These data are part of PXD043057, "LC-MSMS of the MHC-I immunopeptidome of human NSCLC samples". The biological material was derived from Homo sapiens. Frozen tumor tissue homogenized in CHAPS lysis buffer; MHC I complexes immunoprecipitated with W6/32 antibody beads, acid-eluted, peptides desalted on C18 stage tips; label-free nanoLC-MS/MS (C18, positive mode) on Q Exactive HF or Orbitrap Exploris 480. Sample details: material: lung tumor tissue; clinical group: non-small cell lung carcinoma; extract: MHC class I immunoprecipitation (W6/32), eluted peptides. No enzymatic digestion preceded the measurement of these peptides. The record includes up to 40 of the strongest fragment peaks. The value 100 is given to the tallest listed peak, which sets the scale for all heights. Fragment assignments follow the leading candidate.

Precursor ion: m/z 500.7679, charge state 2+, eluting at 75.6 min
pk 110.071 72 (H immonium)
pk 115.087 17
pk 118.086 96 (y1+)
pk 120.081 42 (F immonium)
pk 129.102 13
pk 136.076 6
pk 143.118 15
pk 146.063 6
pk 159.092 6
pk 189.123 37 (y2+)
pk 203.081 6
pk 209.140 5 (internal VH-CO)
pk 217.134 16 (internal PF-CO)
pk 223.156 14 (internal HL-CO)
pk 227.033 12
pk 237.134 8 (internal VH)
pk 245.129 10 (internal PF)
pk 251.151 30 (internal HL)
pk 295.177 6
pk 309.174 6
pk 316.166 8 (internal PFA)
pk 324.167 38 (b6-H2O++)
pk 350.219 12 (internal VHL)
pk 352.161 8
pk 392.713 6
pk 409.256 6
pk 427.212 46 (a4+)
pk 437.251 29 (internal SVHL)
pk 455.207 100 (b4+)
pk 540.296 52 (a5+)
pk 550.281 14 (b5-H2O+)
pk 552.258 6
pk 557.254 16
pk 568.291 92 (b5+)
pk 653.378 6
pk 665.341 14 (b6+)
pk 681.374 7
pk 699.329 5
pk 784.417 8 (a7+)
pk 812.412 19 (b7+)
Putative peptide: MSVHLPFAV
Estimated confidence: 0.99
Modified residues: none | Mass error: +0.1 ppm | Explained intensity: 83% | Organism: Homo sapiens | Observed mass: 999.521 Da